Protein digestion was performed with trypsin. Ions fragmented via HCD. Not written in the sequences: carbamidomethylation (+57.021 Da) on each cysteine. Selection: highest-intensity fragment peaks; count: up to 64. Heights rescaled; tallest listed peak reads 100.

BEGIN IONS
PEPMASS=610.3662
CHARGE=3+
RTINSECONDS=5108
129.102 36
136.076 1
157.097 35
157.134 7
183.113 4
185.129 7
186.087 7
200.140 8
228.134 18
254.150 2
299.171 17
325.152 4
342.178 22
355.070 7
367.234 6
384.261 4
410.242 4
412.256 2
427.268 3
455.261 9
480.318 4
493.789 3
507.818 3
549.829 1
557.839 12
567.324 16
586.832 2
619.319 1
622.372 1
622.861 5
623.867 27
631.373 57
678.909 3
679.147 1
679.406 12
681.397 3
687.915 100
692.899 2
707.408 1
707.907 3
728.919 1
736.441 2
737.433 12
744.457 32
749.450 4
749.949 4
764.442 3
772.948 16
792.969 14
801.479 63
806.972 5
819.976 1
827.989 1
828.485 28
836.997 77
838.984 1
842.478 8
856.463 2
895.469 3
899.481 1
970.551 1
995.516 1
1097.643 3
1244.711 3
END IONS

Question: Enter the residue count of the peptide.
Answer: Residues: 15.

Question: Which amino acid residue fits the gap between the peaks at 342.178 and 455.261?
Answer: Observed 113.083, residue mass 113.084, matched to leucine or isoleucine (L/I).

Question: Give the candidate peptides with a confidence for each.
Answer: {"(carb)-LANILFTQELARRLK": "confident, 99%"}

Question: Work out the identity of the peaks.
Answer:
a(1) 129.102
b(1) 157.097
internal-LA-CO 157.134
internal-LA 185.129
internal-AN 186.087
a(2) 200.140
b(2) 228.134
internal-ANI 299.171
b(3)-NH3 325.152
b(3) 342.178
internal-ANIL 412.256
a(4) 427.268
b(4) 455.261
y(9) 2+ 557.839
y(10)-H2O 2+ 622.372
y(10)-NH3 2+ 622.861
y(10) 2+ 631.373
y(11)-H2O 2+ 678.909
y(11)-NH3 2+ 679.406
y(11) 2+ 687.915
y(12) 2+ 744.457
y(13)-NH3 2+ 792.969
y(13) 2+ 801.479
y(14)-H2O 2+ 827.989
y(14)-NH3 2+ 828.485
y(14) 2+ 836.997
y(9)-NH3 1097.643
y(10)-NH3 1244.711

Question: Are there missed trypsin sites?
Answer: The enzyme failed to cut after R12 and R13, giving a count of 2.

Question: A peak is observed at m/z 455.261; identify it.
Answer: The peak at m/z 455.261 is b(4): the first 4 residues (LANI), charge 1+.

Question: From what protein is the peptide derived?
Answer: Retinol dehydrogenase 11 (RDH11, Q8TC12), residues 207 to 221.

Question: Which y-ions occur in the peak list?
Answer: y9, y10, y11, y12, y13 and y14.